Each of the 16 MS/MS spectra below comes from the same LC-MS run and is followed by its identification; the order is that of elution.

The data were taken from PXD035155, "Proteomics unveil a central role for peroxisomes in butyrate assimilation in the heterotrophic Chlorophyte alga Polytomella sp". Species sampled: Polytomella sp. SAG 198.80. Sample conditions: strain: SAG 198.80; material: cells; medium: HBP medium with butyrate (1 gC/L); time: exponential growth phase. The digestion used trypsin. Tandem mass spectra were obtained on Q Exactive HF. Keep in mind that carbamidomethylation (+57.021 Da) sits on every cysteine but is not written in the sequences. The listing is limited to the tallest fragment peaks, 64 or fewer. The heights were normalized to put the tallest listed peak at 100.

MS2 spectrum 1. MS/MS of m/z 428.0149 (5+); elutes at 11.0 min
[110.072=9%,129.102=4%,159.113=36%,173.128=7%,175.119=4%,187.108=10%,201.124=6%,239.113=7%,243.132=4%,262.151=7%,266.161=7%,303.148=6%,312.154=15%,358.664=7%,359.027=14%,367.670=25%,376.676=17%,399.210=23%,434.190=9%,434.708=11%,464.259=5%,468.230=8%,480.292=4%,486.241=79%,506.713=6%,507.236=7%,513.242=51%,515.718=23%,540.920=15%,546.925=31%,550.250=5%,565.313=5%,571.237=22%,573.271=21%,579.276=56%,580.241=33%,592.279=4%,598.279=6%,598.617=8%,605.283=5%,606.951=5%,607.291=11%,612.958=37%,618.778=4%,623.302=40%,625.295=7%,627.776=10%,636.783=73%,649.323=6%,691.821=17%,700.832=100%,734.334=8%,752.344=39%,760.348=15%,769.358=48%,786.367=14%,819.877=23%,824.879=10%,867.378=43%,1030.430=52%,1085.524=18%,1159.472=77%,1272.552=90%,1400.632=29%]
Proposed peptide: LSVTPTHKIEYDEHSHSR
How sure: 0.99
Share of listed intensity explained: 85% | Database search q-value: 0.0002 | From protein: Cytochrome b-c1 complex subunit Rieske, mitochondrial (PPAR00522_LOCUS325, A0A7S0UN45)
Fragment annotation: 175.119 -> y1, 262.151 -> y2, 399.210 -> y3, 486.241 -> y4, 623.302 -> y5, 312.154 -> y5 2+, 752.344 -> y6, 376.676 -> y6 2+, 867.378 -> y7, 434.190 -> y7 2+, 1030.430 -> y8, 515.718 -> y8 2+, 1159.472 -> y9, 580.241 -> y9 2+, 1272.552 -> y10, 636.783 -> y10 2+, 700.832 -> y11 2+, 769.358 -> y12 2+, 513.242 -> y12 3+, 819.877 -> y13 2+, 546.925 -> y13 3+, 579.276 -> y14 3+, 612.958 -> y15 3+, 201.124 -> b2, 468.230 -> y4-H2O, 605.283 -> y5-H2O, 303.148 -> y5-H2O 2+, 734.334 -> y6-H2O, 367.670 -> y6-H2O 2+, 506.713 -> y8-H2O 2+, 571.237 -> y9-H2O 2+, 627.776 -> y10-H2O 2+, 691.821 -> y11-H2O 2+, 760.348 -> y12-H2O 2+, 480.292 -> b9-H2O 2+, 173.128 -> a2, 159.113 -> internal SV-CO, 187.108 -> internal SV, 239.113 -> internal TH, 243.132 -> internal IE, 266.161 -> internal HK, 464.259 -> internal PTHK, 110.072 -> Imm-H

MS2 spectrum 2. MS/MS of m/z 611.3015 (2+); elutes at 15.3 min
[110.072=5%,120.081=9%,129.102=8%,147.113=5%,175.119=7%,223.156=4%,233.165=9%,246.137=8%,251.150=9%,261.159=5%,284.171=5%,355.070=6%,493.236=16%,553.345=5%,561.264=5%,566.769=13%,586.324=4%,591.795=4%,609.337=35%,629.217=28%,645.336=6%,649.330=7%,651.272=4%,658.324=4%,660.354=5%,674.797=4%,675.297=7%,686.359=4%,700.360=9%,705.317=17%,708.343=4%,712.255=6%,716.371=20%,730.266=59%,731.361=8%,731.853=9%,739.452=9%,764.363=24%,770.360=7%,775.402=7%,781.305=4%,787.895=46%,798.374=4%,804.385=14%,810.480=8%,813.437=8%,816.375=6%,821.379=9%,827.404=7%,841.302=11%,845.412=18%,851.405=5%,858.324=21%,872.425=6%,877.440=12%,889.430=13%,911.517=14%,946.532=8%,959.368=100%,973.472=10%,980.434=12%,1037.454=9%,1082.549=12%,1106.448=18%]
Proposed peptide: IACLDM(ox)NLQK
How sure: 0.90
Share of listed intensity explained: 9% | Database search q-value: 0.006 | From protein: T-complex protein 1 subunit alpha (PPAR00522_LOCUS1651, A0A7S0UNY5)
Fragment annotation: 147.113 -> y1, 649.330 -> y5, 764.363 -> y6, 877.440 -> y7, 129.102 -> y1-H2O, 700.360 -> y6-CH4SO, 973.472 -> y8-CH4SO

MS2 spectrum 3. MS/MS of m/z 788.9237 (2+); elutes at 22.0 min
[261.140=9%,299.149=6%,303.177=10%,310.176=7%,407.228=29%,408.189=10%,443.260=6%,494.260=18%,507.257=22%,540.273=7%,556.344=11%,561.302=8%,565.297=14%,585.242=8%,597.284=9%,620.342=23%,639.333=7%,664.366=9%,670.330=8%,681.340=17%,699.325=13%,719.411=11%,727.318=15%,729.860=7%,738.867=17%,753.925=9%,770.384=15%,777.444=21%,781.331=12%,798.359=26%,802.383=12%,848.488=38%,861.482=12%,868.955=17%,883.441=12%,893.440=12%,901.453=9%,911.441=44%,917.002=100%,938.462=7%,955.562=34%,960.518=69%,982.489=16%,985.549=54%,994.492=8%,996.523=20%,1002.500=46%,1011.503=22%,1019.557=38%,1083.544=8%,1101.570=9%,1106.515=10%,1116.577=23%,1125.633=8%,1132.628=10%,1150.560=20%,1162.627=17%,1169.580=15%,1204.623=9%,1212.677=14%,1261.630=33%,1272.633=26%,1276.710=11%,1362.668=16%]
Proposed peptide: TAQSGLGTAAVIVM(ox)NK
How sure: 0.90
Share of listed intensity explained: 14% | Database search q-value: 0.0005 | From protein: NADH dehydrogenase [ubiquinone] flavoprotein 1, mitochondrial (PPAR00522_LOCUS14001, A0A7S0V3A3)
Fragment annotation: 408.189 -> y3, 507.257 -> y4, 620.342 -> y5, 719.411 -> y6, 861.482 -> y8, 1019.557 -> y10, 1132.628 -> y11, 443.260 -> y4-CH4SO, 556.344 -> y5-CH4SO, 540.273 -> b6-H2O, 699.325 -> b8-NH3

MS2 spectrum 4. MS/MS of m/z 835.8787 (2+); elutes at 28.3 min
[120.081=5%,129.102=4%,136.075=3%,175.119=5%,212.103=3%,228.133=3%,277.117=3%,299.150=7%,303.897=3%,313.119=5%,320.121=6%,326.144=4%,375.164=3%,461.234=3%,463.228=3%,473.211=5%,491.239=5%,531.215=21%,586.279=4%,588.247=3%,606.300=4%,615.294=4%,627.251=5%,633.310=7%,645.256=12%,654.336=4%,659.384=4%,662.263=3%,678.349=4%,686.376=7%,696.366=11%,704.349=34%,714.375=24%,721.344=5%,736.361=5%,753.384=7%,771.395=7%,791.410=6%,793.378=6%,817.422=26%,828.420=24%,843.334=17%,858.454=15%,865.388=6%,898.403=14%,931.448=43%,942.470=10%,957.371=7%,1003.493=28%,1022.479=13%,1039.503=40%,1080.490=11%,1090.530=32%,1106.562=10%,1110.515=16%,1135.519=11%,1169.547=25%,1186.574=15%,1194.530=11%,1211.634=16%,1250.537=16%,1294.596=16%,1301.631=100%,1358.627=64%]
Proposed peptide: KSTSGPGVGGPGGFGDMY
How sure: 0.90
Share of listed intensity explained: 37% | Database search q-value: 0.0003 | From protein: Uncharacterized protein (PPAR00522_LOCUS16355, A0A7S0YJP8)
Fragment annotation: 313.119 -> y2, 843.334 -> y8, 957.371 -> y10, 461.234 -> b5, 714.375 -> b8, 771.395 -> b9, 828.420 -> b10, 1039.503 -> b13, 1186.574 -> b14, 1358.627 -> b16, 696.366 -> b8-H2O, 753.384 -> b9-H2O, 1022.479 -> b13-NH3, 1169.547 -> b14-NH3, 686.376 -> a8, 212.103 -> internal GPG, 320.121 -> internal FGD, 531.215 -> internal PGGFGD, 120.081 -> Imm-F, 136.075 -> Imm-Y

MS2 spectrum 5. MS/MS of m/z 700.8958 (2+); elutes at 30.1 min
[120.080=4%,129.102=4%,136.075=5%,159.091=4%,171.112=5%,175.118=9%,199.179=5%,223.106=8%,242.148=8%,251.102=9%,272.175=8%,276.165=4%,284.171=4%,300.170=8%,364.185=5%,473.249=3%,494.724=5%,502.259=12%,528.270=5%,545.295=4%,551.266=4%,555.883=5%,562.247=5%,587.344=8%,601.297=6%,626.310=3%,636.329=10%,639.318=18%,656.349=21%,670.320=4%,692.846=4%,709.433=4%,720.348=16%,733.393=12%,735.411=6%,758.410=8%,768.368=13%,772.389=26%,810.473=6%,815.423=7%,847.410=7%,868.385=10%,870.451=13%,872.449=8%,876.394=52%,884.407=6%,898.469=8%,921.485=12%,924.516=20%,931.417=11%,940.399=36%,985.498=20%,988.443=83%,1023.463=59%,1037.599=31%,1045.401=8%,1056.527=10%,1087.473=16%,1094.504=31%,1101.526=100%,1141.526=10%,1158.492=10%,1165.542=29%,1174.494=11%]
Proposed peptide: SYIINTAQLLHK
How sure: 0.90
Share of listed intensity explained: 11% | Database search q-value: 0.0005 | From protein: OPA3-like protein (PPAR00522_LOCUS14984, A0A7S0YP67)
Fragment annotation: 284.171 -> y2, 709.433 -> y6, 810.473 -> y7, 924.516 -> y8, 1037.599 -> y9, 251.102 -> b2, 364.185 -> b3, 129.102 -> y1-H2O, 223.106 -> a2, 136.075 -> Imm-Y

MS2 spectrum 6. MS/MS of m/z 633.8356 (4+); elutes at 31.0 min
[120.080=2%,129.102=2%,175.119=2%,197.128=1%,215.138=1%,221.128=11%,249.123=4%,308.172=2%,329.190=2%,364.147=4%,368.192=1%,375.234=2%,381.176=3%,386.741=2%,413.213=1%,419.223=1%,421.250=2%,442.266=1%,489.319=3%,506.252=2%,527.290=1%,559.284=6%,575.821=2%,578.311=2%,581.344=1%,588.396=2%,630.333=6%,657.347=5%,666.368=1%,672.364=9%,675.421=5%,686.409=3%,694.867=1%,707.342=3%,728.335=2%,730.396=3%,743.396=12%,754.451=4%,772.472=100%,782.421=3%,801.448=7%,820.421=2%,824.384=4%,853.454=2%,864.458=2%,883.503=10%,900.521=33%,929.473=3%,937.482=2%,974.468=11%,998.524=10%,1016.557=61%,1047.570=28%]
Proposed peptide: TKAGELSGTEVAGGNIFVDLNSKPK
How sure: 0.90
Share of listed intensity explained: 29% | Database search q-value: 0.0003 | From protein: RRM domain-containing protein (PPAR00522_LOCUS21286, A0A7S0VK70)
Fragment annotation: 686.409 -> y6, 801.448 -> y7, 900.521 -> y8, 1047.570 -> y9, 666.368 -> y12 2+, 694.867 -> y13 2+, 730.396 -> y14 2+, 974.468 -> b10, 743.396 -> b16 2+, 129.102 -> y1-H2O, 442.266 -> y4-NH3, 883.503 -> y8-NH3, 120.080 -> Imm-F

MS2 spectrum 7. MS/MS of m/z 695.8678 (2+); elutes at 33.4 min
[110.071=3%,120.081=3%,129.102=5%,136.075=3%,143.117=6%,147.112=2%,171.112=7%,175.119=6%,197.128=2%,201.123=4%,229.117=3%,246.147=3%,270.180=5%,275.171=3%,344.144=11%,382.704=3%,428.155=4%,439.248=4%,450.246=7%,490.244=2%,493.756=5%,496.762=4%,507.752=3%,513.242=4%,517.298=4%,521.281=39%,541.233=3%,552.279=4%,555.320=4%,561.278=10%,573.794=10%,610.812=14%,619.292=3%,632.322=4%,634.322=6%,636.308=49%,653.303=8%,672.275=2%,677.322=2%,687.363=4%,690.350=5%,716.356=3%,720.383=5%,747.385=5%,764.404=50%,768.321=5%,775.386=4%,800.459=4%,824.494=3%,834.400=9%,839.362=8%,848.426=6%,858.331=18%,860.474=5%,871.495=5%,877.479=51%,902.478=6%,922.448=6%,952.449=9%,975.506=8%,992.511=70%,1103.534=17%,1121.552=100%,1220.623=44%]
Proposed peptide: GIVEDLKDAGFAR
How sure: 0.99
Share of listed intensity explained: 72% | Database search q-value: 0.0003 | From protein: arginine--tRNA ligase (PPAR00522_LOCUS6574, A0A6U0UU46)
Fragment annotation: 175.119 -> y1, 450.246 -> y4, 521.281 -> y5, 636.308 -> y6, 764.404 -> y7, 382.704 -> y7 2+, 877.479 -> y8, 439.248 -> y8 2+, 992.511 -> y9, 496.762 -> y9 2+, 1121.552 -> y10, 561.278 -> y10 2+, 1220.623 -> y11, 610.812 -> y11 2+, 171.112 -> b2, 270.180 -> b3, 747.385 -> y7-NH3, 1103.534 -> y10-H2O, 552.279 -> y10-H2O 2+, 143.117 -> a2, 201.123 -> internal VE-CO, 229.117 -> internal VE, 344.144 -> internal VED, 120.081 -> Imm-F

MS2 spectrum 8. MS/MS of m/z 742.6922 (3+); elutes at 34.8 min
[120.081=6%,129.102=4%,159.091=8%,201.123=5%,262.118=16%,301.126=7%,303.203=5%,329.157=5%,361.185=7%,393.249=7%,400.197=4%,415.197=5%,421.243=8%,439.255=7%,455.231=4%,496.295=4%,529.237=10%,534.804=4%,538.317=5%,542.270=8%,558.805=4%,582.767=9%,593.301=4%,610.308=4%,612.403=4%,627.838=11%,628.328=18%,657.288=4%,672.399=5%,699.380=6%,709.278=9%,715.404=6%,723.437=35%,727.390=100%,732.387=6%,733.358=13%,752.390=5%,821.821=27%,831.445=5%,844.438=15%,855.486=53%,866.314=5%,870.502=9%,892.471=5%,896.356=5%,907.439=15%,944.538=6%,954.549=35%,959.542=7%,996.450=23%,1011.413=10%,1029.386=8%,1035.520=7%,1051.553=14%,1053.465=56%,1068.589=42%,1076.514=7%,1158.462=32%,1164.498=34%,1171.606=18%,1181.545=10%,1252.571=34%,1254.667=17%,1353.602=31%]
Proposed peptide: FNVAWAALTAQGPNQDSHGNK
How sure: 0.99
Share of listed intensity explained: 29% | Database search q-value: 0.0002 | From protein: AMP-dependent synthetase/ligase domain-containing protein (PPAR00522_LOCUS22549, A0A7S0VR33)
Fragment annotation: 455.231 -> y4, 542.270 -> y5, 657.288 -> y6, 329.157 -> y6 2+, 996.450 -> y9, 1053.465 -> y10, 1181.545 -> y11, 1252.571 -> y12, 1353.602 -> y13, 262.118 -> b2, 361.185 -> b3, 129.102 -> y1-H2O, 1164.498 -> y11-NH3, 415.197 -> b4-NH3, 400.197 -> internal AWAA, 120.081 -> Imm-F, 159.091 -> Imm-W

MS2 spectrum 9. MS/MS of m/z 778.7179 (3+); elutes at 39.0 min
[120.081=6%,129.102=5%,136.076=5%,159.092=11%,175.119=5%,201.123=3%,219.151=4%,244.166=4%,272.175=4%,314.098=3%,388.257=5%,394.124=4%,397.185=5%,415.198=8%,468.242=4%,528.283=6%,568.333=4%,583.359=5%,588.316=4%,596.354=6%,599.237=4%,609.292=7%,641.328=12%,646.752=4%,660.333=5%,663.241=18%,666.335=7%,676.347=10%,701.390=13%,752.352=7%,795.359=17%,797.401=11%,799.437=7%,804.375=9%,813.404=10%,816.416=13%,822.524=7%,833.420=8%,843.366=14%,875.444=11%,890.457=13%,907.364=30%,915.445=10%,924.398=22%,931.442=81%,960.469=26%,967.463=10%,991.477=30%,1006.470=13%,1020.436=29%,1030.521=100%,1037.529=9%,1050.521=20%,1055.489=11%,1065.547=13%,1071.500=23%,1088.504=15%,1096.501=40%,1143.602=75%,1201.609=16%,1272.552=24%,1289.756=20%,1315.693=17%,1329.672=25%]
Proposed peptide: RM(ox)EDDPFIIIQFHCQQLK
How sure: 0.90
Share of listed intensity explained: 20% | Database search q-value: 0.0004 | From protein: Tim44-like domain-containing protein (PPAR00522_LOCUS6551, A0A7S0UX04)
Fragment annotation: 388.257 -> y3, 676.347 -> y5, 813.404 -> y6, 960.469 -> y7, 1201.609 -> y9, 663.241 -> b5, 907.364 -> b7, 1020.436 -> b8, 129.102 -> y1-H2O, 1071.500 -> y8-NH3, 843.366 -> b7-CH4SO, 120.081 -> Imm-F

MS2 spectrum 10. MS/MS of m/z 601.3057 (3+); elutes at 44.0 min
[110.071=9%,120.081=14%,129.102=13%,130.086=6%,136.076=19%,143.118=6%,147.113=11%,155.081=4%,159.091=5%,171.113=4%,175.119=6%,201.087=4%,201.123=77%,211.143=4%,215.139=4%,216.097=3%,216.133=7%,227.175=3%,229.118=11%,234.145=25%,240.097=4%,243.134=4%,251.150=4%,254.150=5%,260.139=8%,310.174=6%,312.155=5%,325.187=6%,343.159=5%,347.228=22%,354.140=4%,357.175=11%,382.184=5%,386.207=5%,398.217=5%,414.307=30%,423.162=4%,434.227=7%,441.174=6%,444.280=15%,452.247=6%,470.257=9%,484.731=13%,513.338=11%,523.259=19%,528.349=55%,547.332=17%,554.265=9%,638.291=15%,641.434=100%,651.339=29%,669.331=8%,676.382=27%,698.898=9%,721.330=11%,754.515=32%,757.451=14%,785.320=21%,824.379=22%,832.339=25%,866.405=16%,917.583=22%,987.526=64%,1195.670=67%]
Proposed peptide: DLNASHLDM(ox)LESILSK
How sure: 0.99
Share of listed intensity explained: 27% | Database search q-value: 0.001 | From protein: m7GpppX diphosphatase (PPAR00522_LOCUS9338, A0A7S0YF63)
Fragment annotation: 147.113 -> y1, 234.145 -> y2, 347.228 -> y3, 676.382 -> y6, 651.339 -> y11 2+, 229.118 -> b2, 343.159 -> b3, 638.291 -> b6, 866.405 -> b8, 129.102 -> y1-H2O, 130.086 -> y1-NH3, 216.133 -> y2-H2O, 201.123 -> a2, 110.071 -> Imm-H

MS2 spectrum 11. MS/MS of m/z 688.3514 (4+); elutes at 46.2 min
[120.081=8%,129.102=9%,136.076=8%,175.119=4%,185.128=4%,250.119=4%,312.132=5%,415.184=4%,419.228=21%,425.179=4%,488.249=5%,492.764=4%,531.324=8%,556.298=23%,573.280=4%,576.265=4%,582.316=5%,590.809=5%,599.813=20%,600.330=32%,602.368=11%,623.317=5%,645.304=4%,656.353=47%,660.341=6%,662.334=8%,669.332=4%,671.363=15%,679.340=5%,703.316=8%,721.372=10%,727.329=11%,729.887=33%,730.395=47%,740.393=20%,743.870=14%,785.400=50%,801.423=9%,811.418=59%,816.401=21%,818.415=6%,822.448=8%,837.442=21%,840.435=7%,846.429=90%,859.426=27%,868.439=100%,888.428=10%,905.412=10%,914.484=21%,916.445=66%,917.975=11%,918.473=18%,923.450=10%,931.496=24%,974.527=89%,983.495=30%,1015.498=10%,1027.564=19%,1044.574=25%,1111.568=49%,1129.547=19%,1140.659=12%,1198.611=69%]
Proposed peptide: LKDVEAEMVNYFLSHKDEASVGLR
How sure: 0.99
Share of listed intensity explained: 70% | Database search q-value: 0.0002 | From protein: Uncharacterized protein (PPAR00522_LOCUS16785, A0A7S0VE56)
Fragment annotation: 175.119 -> y1, 531.324 -> y5, 602.368 -> y6, 846.429 -> y8, 974.527 -> y9, 1111.568 -> y10, 556.298 -> y10 2+, 1198.611 -> y11, 599.813 -> y11 2+, 729.887 -> y13 2+, 811.418 -> y14 2+, 868.439 -> y15 2+, 917.975 -> y16 2+, 983.495 -> y17 2+, 656.353 -> b6, 785.400 -> b7, 916.445 -> b8, 1015.498 -> b9, 1129.547 -> b10, 859.426 -> b23 3+, 590.809 -> y11-H2O 2+, 721.372 -> y13-NH3 2+, 415.184 -> internal DVEA, 425.179 -> internal NYF, 120.081 -> Imm-F, 136.076 -> Imm-Y, 730.395 -> y13 2+ 13C, 918.473 -> y16 2+ 13C

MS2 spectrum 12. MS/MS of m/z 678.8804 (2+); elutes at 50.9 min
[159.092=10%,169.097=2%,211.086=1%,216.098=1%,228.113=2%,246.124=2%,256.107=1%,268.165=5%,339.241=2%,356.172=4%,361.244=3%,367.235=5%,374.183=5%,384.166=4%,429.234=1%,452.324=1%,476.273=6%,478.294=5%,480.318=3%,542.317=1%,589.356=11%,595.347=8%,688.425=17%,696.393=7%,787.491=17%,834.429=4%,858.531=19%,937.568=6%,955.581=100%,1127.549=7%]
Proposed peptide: AGSWPAVVLDTLK
How sure: 0.99
Share of listed intensity explained: 86% | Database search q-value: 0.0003 | From protein: Amine oxidase domain-containing protein (PPAR00522_LOCUS11308, A0A7S0UXR5)
Fragment annotation: 361.244 -> y3, 476.273 -> y4, 589.356 -> y5, 688.425 -> y6, 787.491 -> y7, 858.531 -> y8, 955.581 -> y9, 478.294 -> y9 2+, 216.098 -> b3, 937.568 -> y9-H2O, 384.166 -> b4-H2O, 169.097 -> internal PA, 268.165 -> internal PAV, 367.235 -> internal PAVV, 429.234 -> internal VLDT, 480.318 -> internal PAVVL, 595.347 -> internal PAVVLD, 159.092 -> Imm-W

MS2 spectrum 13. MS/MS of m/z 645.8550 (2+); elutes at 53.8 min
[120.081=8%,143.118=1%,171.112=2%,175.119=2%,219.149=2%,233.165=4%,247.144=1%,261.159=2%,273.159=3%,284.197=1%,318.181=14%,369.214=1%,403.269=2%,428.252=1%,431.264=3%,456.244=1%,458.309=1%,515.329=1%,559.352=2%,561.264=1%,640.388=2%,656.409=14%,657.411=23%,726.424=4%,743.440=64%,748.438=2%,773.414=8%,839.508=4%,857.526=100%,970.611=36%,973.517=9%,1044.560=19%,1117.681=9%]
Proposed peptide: VFASLEELLGGR
How sure: 0.90
Share of listed intensity explained: 16% | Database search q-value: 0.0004 | From protein: ACT domain-containing protein (PPAR00522_LOCUS14130, A0A6U0WSM7)
Fragment annotation: 175.119 -> y1, 515.329 -> y5, 773.414 -> y7, 1044.560 -> y10, 247.144 -> b2, 318.181 -> b3, 219.149 -> a2, 120.081 -> Imm-F

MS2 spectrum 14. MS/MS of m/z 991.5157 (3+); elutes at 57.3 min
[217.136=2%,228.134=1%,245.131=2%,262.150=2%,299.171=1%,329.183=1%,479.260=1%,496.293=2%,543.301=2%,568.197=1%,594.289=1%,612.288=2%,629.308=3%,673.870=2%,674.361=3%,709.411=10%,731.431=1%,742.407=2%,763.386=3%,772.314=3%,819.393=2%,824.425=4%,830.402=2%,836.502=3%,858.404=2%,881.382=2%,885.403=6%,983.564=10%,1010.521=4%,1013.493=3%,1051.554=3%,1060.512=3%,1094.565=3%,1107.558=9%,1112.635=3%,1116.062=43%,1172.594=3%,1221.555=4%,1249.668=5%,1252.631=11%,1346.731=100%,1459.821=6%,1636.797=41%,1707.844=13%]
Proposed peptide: AGATTLNIPDTTGWNLPHEFGGLIAHLR
How sure: 0.90
Share of listed intensity explained: 61% | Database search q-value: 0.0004 | From protein: 2-isopropylmalate synthase (PPAR00522_LOCUS18002, A0A7S0VD69)
Fragment annotation: 496.293 -> y4, 836.502 -> y8, 983.564 -> y9, 1112.635 -> y10, 1249.668 -> y11, 1346.731 -> y12, 673.870 -> y12 2+, 1459.821 -> y13, 1116.062 -> y20 2+, 1172.594 -> y21 2+, 629.308 -> b7, 742.407 -> b8, 479.260 -> y4-NH3, 1107.558 -> y20-NH3 2+, 612.288 -> b7-NH3, 1060.512 -> b20-NH3 2+, 228.134 -> internal LN

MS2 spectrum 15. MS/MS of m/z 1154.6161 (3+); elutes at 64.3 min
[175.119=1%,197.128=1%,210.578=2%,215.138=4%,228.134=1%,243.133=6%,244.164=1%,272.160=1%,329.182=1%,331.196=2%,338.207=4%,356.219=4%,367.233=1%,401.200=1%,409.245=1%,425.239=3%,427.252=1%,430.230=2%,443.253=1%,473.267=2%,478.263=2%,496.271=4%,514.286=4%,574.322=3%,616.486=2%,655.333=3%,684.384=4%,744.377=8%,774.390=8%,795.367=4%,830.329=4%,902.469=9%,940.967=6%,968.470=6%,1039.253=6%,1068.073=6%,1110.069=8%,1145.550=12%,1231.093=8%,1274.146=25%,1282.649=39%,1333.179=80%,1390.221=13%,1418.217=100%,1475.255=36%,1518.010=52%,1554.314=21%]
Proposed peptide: EILASLGLTSLEQLIGHADLLEQDKEATAASPK
How sure: 0.90
Share of listed intensity explained: 59% | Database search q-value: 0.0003
Fragment annotation: 244.164 -> y2, 331.196 -> y3, 473.267 -> y5, 574.322 -> y6, 774.390 -> y8, 940.967 -> y18 2+, 1282.649 -> y24 2+, 1333.179 -> y25 2+, 1418.217 -> y27 2+, 243.133 -> b2, 356.219 -> b3, 427.252 -> b4, 514.286 -> b5, 684.384 -> b7, 228.134 -> y5-H2O 2+, 1274.146 -> y24-NH3 2+, 338.207 -> b3-H2O, 409.245 -> b4-H2O, 496.271 -> b5-H2O, 215.138 -> a2, 272.160 -> internal LAS, 329.182 -> internal KEA, 430.230 -> internal KEAT

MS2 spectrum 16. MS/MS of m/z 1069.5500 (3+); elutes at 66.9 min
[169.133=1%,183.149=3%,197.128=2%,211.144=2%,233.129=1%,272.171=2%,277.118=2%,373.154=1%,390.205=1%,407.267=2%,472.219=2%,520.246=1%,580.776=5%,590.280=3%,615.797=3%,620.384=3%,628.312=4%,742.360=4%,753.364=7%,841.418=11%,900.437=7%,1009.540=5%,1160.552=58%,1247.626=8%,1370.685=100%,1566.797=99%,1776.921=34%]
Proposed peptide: FELEAPAGM(ox)VGVNVPIPVPLPYFSFTGWR
How sure: 0.90
Share of listed intensity explained: 90% | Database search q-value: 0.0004 | From protein: methylmalonate-semialdehyde dehydrogenase (CoA acylating) (PPAR00522_LOCUS416, A0A7S0UIT6)
Fragment annotation: 753.364 -> y6, 900.437 -> y7, 1160.552 -> y9, 580.776 -> y9 2+, 1370.685 -> y11, 1566.797 -> y13, 1776.921 -> y15, 277.118 -> b2, 390.205 -> b3, 590.280 -> b5, 628.312 -> y10-H2O 2+, 169.133 -> internal VP-CO, 183.149 -> internal PI-CO, 197.128 -> internal VP, 211.144 -> internal PI, 373.154 -> internal PAGM(ox), 407.267 -> internal VPIP, 472.219 -> internal PAGM(ox)V